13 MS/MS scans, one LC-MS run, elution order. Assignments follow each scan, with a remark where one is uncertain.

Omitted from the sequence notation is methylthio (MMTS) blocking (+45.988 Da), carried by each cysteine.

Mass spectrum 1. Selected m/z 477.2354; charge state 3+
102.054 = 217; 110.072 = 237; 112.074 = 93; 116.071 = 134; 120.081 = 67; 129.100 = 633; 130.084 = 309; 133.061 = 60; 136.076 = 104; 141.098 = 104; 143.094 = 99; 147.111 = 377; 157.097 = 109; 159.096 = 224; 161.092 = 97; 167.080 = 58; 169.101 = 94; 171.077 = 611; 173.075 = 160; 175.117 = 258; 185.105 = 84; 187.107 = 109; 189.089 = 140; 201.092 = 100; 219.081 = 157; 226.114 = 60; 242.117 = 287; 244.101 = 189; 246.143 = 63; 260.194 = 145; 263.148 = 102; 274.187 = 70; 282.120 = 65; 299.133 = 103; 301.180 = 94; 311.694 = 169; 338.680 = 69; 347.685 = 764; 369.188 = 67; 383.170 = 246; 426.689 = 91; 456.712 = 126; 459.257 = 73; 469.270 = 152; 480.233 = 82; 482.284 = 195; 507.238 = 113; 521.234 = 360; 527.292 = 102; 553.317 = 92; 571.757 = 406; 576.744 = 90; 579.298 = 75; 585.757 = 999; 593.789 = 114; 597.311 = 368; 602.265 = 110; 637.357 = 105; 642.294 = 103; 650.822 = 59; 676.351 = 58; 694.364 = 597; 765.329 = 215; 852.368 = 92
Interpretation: RPRDEEEEEIK, probability 0.80
Peak assignments: y1 (147.111), y2 (260.194), b4^2 (263.148), b7^2 (456.712), b8^2 (521.234), b9^2 (585.757), b10^2 (642.294), y1-17 (130.084), b9-18^2 (576.744), internal PRD (369.188), imm(E) (102.054)

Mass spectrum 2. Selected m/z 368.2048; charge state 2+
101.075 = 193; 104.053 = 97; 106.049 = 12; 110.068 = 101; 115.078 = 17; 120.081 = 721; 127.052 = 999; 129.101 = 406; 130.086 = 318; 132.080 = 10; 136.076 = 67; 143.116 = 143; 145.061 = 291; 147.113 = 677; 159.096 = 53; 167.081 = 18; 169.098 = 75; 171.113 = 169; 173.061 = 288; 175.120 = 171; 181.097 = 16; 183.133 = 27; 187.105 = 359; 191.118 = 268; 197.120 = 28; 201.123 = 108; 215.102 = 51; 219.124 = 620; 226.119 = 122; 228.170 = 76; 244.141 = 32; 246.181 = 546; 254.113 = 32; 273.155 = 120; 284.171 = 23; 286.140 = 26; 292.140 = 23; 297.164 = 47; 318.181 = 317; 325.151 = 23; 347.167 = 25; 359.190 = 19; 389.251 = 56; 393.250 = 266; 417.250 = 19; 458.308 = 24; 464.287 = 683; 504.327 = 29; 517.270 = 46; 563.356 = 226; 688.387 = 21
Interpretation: GDVAFVK, probability 0.95
Mods: none | Molecular formula: C34H54N8O10 | Calculated monoisotopic mass: 734.3963 Da | Intensity explained: 53%
Peak assignments: y1 (147.113), y2 (246.181), y3 (393.250), y4 (464.287), y5 (563.356), y1-18 (129.101), y1-17 (130.086), y2-18 (228.170), b3-18 (254.113), b4-18 (325.151), a2 (145.061), internal VA (171.113), internal DV (215.102), internal DVA (286.140), internal VAF (318.181), internal VAFV (417.250), imm(F) (120.081)

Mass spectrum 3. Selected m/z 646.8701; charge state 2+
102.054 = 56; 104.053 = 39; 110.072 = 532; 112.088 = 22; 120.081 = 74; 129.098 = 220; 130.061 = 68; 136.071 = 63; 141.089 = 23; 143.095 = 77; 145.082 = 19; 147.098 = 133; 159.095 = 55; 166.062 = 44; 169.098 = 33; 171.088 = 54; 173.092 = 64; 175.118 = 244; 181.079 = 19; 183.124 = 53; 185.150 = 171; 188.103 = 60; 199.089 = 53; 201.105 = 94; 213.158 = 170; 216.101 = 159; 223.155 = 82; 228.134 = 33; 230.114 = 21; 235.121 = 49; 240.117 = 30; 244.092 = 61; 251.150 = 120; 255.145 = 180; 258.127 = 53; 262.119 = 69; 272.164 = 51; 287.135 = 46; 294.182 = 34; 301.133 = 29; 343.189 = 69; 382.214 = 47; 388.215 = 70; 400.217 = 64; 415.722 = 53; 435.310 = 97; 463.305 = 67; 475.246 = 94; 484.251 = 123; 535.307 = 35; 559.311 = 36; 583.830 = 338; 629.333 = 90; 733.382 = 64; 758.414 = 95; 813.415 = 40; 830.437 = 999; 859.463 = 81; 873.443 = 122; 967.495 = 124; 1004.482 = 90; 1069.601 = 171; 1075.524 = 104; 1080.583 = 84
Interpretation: VILHPSAALSER, probability 0.85
Mods: none | Molecular formula: C57H97N17O17 | Calculated monoisotopic mass: 1291.7248 Da | Intensity explained: 48% | Taxon: Gallus gallus
Peak assignments: y1 (175.118), y7 (733.382), y8 (830.437), y8^2 (415.722), y9 (967.495), y9^2 (484.251), y10 (1080.583), b2 (213.158), b4 (463.305), y2-17 (287.135), y6-17 (629.333), y8-17 (813.415), y9-18^2 (475.246), a4 (435.310), internal LH-28 (223.155), internal SAA (230.114), internal HP (235.121), internal LH (251.150), imm(E) (102.054), imm(H) (110.072), imm(R-17) (112.088)
Likely co-fragmented peptide: NTAMDAQEALAR [z=2] - y7 (758.414), y8 (873.443), y9 (1004.482), y10 (1075.524)

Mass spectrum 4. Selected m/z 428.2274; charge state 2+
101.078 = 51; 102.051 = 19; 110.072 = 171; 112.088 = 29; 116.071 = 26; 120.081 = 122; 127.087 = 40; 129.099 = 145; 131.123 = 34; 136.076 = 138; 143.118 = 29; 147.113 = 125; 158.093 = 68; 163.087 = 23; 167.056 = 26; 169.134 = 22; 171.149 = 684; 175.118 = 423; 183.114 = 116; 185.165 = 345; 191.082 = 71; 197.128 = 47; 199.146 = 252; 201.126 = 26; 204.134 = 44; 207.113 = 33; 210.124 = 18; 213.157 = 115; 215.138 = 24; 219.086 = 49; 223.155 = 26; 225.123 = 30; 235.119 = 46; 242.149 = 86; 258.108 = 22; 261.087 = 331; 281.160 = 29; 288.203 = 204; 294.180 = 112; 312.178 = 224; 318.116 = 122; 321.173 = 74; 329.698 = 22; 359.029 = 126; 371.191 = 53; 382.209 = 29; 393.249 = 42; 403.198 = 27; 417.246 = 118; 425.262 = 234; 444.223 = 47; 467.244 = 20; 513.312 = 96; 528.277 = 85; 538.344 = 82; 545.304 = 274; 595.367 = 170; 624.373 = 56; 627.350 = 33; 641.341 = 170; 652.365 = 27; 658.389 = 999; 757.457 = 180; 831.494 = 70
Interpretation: no reliable match

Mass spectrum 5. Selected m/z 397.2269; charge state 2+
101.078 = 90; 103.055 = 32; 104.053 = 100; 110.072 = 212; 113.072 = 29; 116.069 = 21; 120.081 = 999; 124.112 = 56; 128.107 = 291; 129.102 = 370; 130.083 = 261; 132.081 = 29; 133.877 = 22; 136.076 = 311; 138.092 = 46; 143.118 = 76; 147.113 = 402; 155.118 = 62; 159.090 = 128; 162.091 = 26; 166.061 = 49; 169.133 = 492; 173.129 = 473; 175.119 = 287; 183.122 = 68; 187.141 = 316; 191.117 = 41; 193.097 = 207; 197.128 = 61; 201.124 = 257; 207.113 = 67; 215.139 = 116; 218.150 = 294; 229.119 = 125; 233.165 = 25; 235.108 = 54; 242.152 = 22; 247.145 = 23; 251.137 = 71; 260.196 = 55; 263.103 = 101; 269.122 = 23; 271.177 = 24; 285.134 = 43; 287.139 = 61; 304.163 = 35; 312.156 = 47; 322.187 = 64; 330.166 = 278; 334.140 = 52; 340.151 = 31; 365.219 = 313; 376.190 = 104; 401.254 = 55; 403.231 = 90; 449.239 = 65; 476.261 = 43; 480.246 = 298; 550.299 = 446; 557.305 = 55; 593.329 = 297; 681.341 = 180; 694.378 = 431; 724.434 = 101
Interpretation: VTLDFAK, probability 0.90
Mods: none | Molecular formula: C37H60N8O11 | Calculated monoisotopic mass: 792.4382 Da | Intensity explained: 47%
Peak assignments: y1 (147.113), y2 (218.150), y3 (365.219), y4 (480.246), y5 (593.329), y6 (694.378), b2 (201.124), y1-18 (129.102), a2 (173.129), internal TLD-18 (312.156), internal TLD (330.166), internal DFA (334.140), internal LDF (376.190), imm(F) (120.081)

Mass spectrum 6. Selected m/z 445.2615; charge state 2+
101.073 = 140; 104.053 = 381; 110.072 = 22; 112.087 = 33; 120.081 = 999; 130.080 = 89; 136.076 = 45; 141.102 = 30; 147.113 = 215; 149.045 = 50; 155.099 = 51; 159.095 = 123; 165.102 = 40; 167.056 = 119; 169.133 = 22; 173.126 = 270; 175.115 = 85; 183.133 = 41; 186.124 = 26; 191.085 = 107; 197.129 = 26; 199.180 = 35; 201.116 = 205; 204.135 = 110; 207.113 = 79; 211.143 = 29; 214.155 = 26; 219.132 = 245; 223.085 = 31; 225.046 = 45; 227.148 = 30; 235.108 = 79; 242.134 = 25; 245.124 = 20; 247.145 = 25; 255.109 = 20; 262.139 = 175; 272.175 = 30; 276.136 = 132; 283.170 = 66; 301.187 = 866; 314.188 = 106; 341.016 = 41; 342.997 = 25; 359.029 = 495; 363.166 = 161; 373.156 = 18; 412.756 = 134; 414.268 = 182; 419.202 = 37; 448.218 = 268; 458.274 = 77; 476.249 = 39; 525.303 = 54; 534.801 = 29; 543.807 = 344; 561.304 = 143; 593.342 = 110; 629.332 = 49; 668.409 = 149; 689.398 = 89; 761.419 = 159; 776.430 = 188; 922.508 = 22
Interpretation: TVKLWDK, probability 0.80
Peak assignments: y1 (147.113), y2 (262.139), y3 (448.218), y4 (561.304), y5 (689.398), a2 (173.126), imm(W) (159.095)

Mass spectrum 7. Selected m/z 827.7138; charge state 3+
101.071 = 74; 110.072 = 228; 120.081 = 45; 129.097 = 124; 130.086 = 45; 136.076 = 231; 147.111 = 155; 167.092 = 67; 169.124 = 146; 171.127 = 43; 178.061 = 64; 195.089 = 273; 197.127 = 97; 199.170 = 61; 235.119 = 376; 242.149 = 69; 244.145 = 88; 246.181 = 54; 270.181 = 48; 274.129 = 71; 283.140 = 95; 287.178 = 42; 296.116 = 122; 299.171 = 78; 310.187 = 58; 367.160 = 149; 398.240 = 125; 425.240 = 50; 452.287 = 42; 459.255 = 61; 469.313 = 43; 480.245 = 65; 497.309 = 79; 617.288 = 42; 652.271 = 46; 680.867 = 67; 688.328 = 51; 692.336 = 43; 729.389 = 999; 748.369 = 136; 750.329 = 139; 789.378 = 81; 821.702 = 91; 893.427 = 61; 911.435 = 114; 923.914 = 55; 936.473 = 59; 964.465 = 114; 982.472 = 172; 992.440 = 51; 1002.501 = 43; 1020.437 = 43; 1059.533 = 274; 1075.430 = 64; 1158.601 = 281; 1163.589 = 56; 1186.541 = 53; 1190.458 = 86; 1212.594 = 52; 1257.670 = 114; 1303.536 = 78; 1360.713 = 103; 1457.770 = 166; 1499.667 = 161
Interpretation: no confident match

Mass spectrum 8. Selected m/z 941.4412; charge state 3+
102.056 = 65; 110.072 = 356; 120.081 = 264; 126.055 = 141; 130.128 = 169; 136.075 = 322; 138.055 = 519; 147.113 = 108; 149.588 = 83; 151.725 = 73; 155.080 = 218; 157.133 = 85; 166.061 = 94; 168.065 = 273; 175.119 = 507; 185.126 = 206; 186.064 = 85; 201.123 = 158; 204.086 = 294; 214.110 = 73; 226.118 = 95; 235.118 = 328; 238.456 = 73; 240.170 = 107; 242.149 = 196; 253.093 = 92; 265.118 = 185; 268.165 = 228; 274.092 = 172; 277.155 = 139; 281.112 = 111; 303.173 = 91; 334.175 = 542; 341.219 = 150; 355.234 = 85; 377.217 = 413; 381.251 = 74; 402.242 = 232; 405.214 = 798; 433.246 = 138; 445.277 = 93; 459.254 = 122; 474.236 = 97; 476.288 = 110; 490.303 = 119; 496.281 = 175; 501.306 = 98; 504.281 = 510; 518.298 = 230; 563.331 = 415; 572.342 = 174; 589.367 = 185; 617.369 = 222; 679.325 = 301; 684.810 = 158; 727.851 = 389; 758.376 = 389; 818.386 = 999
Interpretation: none found

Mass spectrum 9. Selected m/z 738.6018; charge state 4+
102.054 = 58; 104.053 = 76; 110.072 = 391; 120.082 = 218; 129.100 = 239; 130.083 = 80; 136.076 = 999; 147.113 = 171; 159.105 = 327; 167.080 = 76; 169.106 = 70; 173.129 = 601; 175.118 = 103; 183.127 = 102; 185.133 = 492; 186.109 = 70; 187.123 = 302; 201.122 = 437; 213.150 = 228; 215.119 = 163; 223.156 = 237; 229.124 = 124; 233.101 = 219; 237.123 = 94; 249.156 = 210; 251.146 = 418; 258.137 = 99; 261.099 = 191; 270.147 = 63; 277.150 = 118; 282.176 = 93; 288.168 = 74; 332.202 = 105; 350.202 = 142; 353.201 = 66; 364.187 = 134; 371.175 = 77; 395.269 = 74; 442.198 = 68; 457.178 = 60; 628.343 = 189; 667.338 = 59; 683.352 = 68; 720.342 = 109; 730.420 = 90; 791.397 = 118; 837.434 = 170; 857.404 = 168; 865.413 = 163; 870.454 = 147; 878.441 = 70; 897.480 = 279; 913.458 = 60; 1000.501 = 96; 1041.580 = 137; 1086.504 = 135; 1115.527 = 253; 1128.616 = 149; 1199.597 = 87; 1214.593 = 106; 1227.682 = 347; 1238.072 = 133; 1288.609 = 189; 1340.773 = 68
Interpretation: SLYLTYCANHPSAVSVLTQHSDELEK, probability 0.90
Mods: only the fixed ones | Molecular formula: C128H199N33O43S2 | Calculated monoisotopic mass: 2950.3841 Da | Intensity explained: 32% | Taxon: Gallus gallus
Peak assignments: y1 (147.113), y6 (720.342), y7 (857.404), y9 (1086.504), y10 (1199.597), y16^2 (870.454), y22^2 (1238.072), b2 (201.122), b3 (364.187), a2 (173.129), imm(E) (102.054), imm(H) (110.072), imm(Y) (136.076)
Likely co-fragmented peptide: EMVDYVADYLEK [z=2] - y7 (837.434), y8 (1000.501), y9 (1115.527), y10 (1214.593)

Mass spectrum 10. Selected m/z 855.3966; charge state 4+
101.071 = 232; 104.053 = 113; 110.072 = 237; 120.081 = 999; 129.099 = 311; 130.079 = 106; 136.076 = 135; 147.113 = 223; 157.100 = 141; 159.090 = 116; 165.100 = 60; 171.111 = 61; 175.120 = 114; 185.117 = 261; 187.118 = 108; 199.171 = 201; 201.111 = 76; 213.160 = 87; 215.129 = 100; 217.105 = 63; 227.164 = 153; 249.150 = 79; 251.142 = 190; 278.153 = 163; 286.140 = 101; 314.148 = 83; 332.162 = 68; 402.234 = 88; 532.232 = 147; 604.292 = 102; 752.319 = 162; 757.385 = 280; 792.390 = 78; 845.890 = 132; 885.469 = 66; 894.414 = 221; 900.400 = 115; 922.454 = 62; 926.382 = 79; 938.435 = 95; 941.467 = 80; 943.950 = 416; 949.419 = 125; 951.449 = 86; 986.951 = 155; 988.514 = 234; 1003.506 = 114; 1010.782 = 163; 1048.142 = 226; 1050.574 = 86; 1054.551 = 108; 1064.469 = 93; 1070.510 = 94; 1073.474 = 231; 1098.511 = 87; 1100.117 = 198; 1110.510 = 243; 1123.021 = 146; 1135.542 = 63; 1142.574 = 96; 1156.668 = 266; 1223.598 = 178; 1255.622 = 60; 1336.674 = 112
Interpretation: none found

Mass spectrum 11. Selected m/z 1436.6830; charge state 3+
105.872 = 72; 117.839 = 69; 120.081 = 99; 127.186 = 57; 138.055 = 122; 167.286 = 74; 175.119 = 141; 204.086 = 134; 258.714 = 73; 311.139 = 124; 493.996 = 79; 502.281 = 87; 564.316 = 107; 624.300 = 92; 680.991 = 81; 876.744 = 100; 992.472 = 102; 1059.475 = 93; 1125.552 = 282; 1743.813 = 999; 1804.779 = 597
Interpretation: no reliable match

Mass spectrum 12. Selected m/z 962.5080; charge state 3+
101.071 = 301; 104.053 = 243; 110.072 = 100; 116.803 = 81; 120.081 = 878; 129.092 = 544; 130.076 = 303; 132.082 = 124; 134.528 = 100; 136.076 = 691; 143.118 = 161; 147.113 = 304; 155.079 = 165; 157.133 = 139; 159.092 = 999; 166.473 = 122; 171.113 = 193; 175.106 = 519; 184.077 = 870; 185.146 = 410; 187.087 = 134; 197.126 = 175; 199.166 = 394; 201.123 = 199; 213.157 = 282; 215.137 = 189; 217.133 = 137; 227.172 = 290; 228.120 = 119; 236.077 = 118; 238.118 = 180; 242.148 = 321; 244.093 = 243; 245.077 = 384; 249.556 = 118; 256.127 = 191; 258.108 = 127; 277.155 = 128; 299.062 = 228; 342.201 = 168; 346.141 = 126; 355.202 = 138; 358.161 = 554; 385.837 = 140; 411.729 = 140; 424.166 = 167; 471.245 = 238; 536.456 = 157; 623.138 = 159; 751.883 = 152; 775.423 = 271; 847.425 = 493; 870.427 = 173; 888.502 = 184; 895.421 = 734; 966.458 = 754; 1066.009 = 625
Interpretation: unidentified

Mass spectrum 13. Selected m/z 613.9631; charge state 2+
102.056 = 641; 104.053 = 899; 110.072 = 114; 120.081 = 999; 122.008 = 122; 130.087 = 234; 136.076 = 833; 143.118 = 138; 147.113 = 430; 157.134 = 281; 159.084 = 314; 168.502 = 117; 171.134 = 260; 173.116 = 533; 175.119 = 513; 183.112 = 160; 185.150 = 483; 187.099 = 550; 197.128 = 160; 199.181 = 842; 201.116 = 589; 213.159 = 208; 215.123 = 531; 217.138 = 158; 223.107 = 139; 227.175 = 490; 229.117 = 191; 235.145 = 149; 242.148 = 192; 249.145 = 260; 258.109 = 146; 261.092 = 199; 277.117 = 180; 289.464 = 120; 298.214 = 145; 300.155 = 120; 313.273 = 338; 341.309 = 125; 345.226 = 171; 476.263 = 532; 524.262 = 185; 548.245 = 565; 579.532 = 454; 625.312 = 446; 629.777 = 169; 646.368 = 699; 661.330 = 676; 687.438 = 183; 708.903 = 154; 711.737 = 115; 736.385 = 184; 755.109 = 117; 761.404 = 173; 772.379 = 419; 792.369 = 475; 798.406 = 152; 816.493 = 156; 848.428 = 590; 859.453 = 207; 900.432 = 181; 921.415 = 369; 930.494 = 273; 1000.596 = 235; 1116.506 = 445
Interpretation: none found
Part of the spectrum fits: RFDEIMEASDGIMVAR [z=3] - y1 (175.119), y3 (345.226), y4 (476.263), b4 (548.245), y6 (646.368), b5 (661.330), b6 (792.369), y8 (848.428), b7 (921.415)

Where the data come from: The sample material stems from Gallus gallus. Experimental condition: strain: specific-pathogen-free White Leghorn; material: spleen; time: 4 days post-infection. The digestion used trypsin. The instrument used was Q Exactive.